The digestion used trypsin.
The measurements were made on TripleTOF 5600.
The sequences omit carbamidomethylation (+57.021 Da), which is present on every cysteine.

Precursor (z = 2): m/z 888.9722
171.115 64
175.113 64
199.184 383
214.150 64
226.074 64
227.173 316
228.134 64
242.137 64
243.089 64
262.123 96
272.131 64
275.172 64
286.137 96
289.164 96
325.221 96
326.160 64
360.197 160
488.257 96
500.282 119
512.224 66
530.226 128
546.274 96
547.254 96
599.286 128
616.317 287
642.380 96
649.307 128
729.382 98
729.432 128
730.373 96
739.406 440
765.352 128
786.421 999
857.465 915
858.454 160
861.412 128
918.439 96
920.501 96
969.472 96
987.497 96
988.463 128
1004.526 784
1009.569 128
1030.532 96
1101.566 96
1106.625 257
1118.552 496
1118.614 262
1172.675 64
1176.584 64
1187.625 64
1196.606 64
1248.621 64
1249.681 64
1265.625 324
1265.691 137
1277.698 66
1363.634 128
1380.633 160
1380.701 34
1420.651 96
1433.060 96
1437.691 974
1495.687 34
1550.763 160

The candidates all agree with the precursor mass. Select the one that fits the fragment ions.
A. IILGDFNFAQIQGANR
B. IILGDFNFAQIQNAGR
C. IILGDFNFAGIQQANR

Final answer: C, IILGDFNFAGIQQANR. Count the b and y ions that match: 11 for A, 9 for B and 13 for C.

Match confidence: confident
Peak annotations: {"y7": 786.42, "y13": 1437.69, "y8": 857.47, "y9": 1004.53, "y10": 1118.55, "a2": 199.18, "y11": 1265.63, "b2": 227.17, "y5": 616.32, "y14": 1550.76, "y3": 360.20, "y5-NH3": 599.29, "y12-NH3": 1363.63, "internal-LGD": 286.14, "y2": 289.16, "y4": 488.26, "b8": 920.50, "y9-NH3": 987.50, "b10-H2O": 1030.53, "y13-NH3": 1420.65, "y2-NH3": 272.13, "y11-NH3": 1248.62}